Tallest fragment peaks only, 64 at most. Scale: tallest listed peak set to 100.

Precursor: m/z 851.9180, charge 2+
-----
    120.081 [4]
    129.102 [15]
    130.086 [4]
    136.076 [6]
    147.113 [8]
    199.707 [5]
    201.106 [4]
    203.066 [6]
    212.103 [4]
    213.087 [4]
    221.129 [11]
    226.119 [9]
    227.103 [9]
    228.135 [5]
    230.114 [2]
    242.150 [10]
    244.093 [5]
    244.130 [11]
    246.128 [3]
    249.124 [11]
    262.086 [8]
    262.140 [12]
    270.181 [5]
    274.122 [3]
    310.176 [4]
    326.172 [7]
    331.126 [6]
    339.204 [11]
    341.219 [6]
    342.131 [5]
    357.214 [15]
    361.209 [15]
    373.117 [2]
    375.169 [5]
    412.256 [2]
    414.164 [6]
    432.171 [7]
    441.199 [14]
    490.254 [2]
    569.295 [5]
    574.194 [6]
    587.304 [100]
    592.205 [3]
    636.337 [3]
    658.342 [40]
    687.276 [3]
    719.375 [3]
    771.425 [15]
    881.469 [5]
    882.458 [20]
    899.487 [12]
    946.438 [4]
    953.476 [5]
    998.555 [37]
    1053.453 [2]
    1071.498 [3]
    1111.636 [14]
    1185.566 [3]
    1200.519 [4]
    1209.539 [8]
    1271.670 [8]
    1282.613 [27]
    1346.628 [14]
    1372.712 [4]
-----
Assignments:
147.113 → y1
636.337 → y5
946.438 → y7
244.130 → b2
357.214 → b3
129.102 → y1-H2O
130.086 → y1-NH3
719.375 → y6-CH4SO
953.476 → y8-CH4SO
1185.566 → y10-CH4SO
1282.613 → y11-CH4SO
226.119 → b2-H2O
227.103 → b2-NH3
339.204 → b3-H2O
120.081 → F immonium
136.076 → Y immonium
Top hit: DKLPTMAYM(ox)FENVK
Certainty: 85%
Other contenders: none of these (prob. 15%)
Formula: C76H119N17O23S2
Calculated monoisotopic mass: 1701.8106 Da
Precursor error: +6.4 ppm
Backbone bonds with an ion: 5 of 13
From protein: Lipoprotein (FUT82_15535, A0AAE6IW82)

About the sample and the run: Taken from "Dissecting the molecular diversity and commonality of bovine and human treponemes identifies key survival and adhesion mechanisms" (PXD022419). Cell pellets lysed in SDS/DTT with heating and sonication, FASP digestion with trypsin, desalted; nanoLC on a 50 cm C18 column with a 90 min gradient; Q Exactive data-dependent top-10 HCD. Conditions of this sample: organism: Treponema phagedenis; material: cell pellet. Protease for the digest: trypsin. The spectra were recorded on Q Exactive.